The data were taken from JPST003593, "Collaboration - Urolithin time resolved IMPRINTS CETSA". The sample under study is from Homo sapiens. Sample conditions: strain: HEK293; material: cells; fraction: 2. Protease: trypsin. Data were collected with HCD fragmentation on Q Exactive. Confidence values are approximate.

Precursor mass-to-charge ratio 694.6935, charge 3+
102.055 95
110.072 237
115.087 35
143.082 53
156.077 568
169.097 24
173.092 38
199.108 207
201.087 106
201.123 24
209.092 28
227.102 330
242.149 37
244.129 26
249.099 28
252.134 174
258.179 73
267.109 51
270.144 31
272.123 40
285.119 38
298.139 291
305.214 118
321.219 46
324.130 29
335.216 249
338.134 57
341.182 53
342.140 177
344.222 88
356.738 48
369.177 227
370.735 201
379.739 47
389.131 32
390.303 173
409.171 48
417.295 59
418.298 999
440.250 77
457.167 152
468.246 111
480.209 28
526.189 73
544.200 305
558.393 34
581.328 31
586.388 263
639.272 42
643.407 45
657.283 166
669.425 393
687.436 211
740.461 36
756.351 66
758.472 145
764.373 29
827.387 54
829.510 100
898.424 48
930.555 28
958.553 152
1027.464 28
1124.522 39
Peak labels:
156.077	y1
285.119	y2
342.140	y3
457.167	y4
544.200	y5
657.283	y6
756.351	y7
827.387	y8
898.424	y9
1027.464	y10
1124.522	y11
418.298	b1
586.388	b3
687.436	b4
758.472	b5
829.510	b6
958.553	b7
267.109	y2-H2O
324.130	y3-H2O
526.189	y5-H2O
639.272	y6-H2O
669.425	b4-H2O
740.461	b5-H2O
390.303	a1
558.393	a3
930.555	a7
115.087	int(AA-CO)
143.082	int(AA)
169.097	int(PA)
173.092	int(AT)
199.108	int(EP-CO)
201.087	int(AE)
201.123	int(IS)
209.092	int(EP-H2O)
227.102	int(EP)
242.149	int(AAV)
244.129	int(ATA)
252.134	int(PAT-H2O)
270.144	int(PAT)
272.123	int(AAE)
298.139	int(AEP)
341.182	int(PATA)
369.177	int(AAEP)
389.131	int(SN(deam)GE)
468.246	int(PEAAV)
581.328	int(PEAAVI)
102.055	imm E
110.072	imm H
305.214	whole tag
Putative peptide: (tmtpro)-LPATAAEPEAAVISN(deam)GEH
Assignment confidence: very high
Modified residues: a TMTpro tag on the N-terminus and deamidation on N15
Chemical formula: C84[13C]7H145N21[15N]2O32
Monoisotopic mass: 2081.0602 Da
Intensity explained: 86%
Organism: Homo sapiens
Precursor neutral mass: 2081.059 Da